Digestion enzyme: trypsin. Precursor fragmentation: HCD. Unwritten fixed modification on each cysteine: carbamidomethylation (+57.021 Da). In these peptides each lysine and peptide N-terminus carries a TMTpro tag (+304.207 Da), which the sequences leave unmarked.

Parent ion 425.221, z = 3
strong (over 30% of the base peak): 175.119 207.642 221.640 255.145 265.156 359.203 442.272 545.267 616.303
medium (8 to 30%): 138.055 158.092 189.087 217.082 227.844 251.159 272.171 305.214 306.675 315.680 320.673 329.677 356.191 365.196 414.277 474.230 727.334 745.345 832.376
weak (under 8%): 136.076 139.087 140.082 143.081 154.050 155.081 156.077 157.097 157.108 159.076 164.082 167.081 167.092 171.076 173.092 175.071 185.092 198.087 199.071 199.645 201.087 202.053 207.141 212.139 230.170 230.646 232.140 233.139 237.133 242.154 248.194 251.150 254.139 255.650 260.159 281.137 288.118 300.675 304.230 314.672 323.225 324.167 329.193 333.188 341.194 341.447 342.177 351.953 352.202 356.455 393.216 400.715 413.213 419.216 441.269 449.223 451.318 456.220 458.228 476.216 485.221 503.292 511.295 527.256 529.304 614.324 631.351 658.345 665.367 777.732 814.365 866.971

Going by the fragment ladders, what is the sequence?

The 3+ precursor at m/z 425.221 corresponds to a neutral mass of 1272.641 Da.

y ladder (C-terminus first), start = water + proton (19.018):
y1 175.119: +156.101 = R
y2 272.171: +97.052 = P
y3 359.203: +87.032 = S
y4 474.230: +115.027 = D
y5 545.267: +71.037 = A
y6 616.303: +71.036 = A
y7 745.345: +129.042 = E
y8 832.376: +87.031 = S
MH+ exceeds the last y ion by 441.27, corresponding to H with the terminal +304.21

b ladder, starting at 1.007 for a proton, read from the N-terminus:
b1 442.272: +441.265 = H with the terminal +304.21
b2 529.304: +87.032 = S
b3 658.345: +129.041 = E

The assignment is HSEAADSPR, and calculation gives its mass as 1272.638 Da.

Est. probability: 99%
Matched peaks: 175.12 [y1], 272.17 [y2], 359.20 [y3], 474.23 [y4], 545.27 [y5], 616.30 [y6], 745.35 [y7], 832.38 [y8], 442.27 [b1], 221.64 [b1²⁺], 529.30 [b2], 265.16 [b2²⁺], 658.35 [b3], 329.68 [b3²⁺], 365.20 [b4²⁺], 400.72 [b5²⁺], 458.23 [b6²⁺], 157.11 [y1-H2O], 158.09 [y1-NH3], 255.15 [y2-NH3], 341.19 [y3-H2O], 342.18 [y3-NH3], 456.22 [y4-H2O], 527.26 [y5-H2O], 727.33 [y7-H2O], 814.37 [y8-H2O], 511.30 [b2-H2O], 320.67 [b3-H2O²⁺], 356.19 [b4-H2O²⁺], 449.22 [b6-H2O²⁺], 414.28 [a1], 419.22 [precursor-H2O³⁺], 143.08 [int AA], 157.10 [int SP-CO], 167.08 [int SP-H2O], 173.09 [int EA-CO], 185.09 [int SP], 189.09 [int SE-CO], 199.07 [int SE-H2O], 201.09 [int EA], 217.08 [int SE], 288.12 [int SEA], 305.21 [intact tag]